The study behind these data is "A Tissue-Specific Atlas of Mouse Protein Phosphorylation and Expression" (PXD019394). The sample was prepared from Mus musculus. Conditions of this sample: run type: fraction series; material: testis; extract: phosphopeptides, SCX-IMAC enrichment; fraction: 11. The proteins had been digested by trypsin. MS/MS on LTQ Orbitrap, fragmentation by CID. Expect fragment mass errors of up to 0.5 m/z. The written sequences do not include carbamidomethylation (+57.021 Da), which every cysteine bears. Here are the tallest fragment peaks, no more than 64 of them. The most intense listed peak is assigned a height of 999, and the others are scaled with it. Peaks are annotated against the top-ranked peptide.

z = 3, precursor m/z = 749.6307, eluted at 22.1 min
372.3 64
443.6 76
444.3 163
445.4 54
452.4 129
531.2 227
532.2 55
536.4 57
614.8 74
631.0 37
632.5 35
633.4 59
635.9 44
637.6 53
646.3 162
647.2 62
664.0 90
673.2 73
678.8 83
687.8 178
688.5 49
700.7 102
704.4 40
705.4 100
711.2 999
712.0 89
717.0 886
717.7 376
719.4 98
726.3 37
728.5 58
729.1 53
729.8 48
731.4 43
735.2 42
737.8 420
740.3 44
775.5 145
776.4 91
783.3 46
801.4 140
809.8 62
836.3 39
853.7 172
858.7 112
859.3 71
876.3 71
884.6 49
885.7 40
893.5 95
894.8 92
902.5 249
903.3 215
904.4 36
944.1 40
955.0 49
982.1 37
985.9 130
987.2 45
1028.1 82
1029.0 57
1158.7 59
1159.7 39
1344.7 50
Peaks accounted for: {"444.3": "y4", "531.2": "y5 +S", "646.3": "y6 +D", "775.5": "y7 +E", "452.4": "y8++ +Q", "894.8": "y17++", "982.1": "y19++ +SS", "372.3": "b3 +RQS", "633.4": "b6 +SSS", "704.4": "b7 +A", "876.3": "b9 +GD", "1344.7": "b13", "801.4": "b15++ +QE", "858.7": "b16++ +D", "902.5": "b17++ +S", "664.0": "b13-H2O++", "687.8": "b14-H3PO4++", "809.8": "b16-H3PO4++", "853.7": "b17-H3PO4++", "893.5": "b17-H2O++", "1028.1": "b20-H2O++", "717.0": "precursor-H3PO4+++", "445.4": "y4 13C", "532.2": "y5 13C", "647.2": "y6 13C", "776.4": "y7 13C"}
Candidate sequences:
- RQSSSSAGDS(+79.97)DGEQEDSPATR (0.98)
Monoisotopic mass: 2245.8721 Da
Mass error: -0.8 ppm
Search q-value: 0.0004
Order taken from the database: R1-Q2, G8-D9, S10-E13, P18-R21